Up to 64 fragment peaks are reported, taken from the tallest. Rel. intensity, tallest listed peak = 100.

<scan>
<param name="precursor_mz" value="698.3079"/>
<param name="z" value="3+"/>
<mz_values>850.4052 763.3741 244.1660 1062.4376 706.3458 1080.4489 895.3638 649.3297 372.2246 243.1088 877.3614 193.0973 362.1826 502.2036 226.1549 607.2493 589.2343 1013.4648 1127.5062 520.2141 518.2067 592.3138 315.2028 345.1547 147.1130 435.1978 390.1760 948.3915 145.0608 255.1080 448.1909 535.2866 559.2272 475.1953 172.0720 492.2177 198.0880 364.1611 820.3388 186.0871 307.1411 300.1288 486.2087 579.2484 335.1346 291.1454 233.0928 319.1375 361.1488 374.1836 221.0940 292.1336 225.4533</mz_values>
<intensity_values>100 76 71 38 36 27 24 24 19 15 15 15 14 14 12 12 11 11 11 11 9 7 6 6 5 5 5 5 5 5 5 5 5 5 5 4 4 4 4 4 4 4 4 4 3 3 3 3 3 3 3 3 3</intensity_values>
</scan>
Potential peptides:
* AGGGFGGGYGGGAGGYSGGGGYGAPK - 0.99
Modifications: none | Molecular formula: C91H125N27O31 | Monoisotopic mass: 2091.9035 Da | Error: -0.8 ppm | Matched intensity: 81% | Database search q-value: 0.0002 | Precursor neutral mass: 2091.902 Da | Residues the ladder does not order: A1-G3, G6-G12
Matched peaks: y1 147.1130, y2 244.1660, y3 315.2028, y4 372.2246, y5 535.2866, y6 592.3138, y7 649.3297, y8 706.3458, y9 763.3741, y10 850.4052, y11 1013.4648, y13 1127.5062, b3 186.0871, b4 243.1088, b5 390.1760, b12 895.3638, b15 1080.4489, y2-H2O 226.1549, b7-H2O 486.2087, b11-H2O 820.3388, b12-H2O 877.3614, b13-H2O 948.3915, b15-H2O 1062.4376, a5 362.1826, int(SG) 145.0608, int(GGG) 172.0720, int(GY-CO) 193.0973, int(GY) 221.0940, int(GGGF) 319.1375, int(GGGY) 335.1346

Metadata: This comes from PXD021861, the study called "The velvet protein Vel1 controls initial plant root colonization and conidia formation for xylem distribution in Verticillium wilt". Sample source (organism): Verticillium dahliae JR2. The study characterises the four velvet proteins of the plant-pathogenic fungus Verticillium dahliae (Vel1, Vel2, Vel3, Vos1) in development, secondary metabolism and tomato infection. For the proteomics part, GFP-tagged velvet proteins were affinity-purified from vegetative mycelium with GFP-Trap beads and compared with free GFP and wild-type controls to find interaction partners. Sample conditions: strain: JR2; material: mycelium; medium: potato dextrose medium; time: 72 h growth; extract: GFP-Trap affinity pull-down. Proteins were cut into peptides with trypsin. Instrument: Q Exactive HF. Peaks come from MaxQuant's processed lists, in which most multiply charged fragments are given as 1+.